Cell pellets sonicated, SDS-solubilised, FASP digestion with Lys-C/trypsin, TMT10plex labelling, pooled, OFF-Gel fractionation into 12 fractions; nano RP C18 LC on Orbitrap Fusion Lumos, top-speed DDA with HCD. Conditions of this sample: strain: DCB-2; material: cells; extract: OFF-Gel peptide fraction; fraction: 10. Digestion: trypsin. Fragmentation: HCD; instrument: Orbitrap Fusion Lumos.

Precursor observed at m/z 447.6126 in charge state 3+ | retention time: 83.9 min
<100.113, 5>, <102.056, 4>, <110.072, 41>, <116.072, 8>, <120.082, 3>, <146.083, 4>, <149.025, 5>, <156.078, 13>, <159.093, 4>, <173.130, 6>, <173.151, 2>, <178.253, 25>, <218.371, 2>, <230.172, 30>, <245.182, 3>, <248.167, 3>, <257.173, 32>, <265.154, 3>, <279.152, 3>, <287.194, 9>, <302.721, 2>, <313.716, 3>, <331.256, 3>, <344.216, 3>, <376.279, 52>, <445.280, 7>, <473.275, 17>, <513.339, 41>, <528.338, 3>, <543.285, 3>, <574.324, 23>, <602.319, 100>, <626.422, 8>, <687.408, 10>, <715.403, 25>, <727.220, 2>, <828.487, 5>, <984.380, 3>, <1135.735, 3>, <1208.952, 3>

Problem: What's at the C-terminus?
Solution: Lysine, K.

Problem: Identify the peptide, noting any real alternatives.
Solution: [TMT6plex]-GWEILHK[TMT6plex], very strong

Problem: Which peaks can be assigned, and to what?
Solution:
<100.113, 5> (?), <102.056, 4> (E immonium), <110.072, 41> (H immonium), <116.072, 8> (?), <120.082, 3> (?), <146.083, 4> (?), <149.025, 5> (?), <156.078, 13> (?), <159.093, 4> (W immonium), <173.130, 6> (?), <173.151, 2> (?), <178.253, 25> (?), <218.371, 2> (?), <230.172, 30> (intact tag), <245.182, 3> (?), <248.167, 3> (?), <257.173, 32> (y2++), <265.154, 3> (?), <279.152, 3> (?), <287.194, 9> (b1), <302.721, 2> (?), <313.716, 3> (y3++), <331.256, 3> (?), <344.216, 3> (?), <376.279, 52> (y1), <445.280, 7> (a2), <473.275, 17> (b2), <513.339, 41> (y2), <528.338, 3> (?), <543.285, 3> (?), <574.324, 23> (a3), <602.319, 100> (b3), <626.422, 8> (y3), <687.408, 10> (a4), <715.403, 25> (b4), <727.220, 2> (?), <828.487, 5> (b5), <984.380, 3> (?), <1135.735, 3> (?), <1208.952, 3> (?)

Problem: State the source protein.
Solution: Transcriptional regulator domain protein (Dhaf_0105, B8FZ91), residues 314 to 320.

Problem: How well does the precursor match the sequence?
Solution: The error is +10.6 ppm, given a calculated m/z of 447.6079.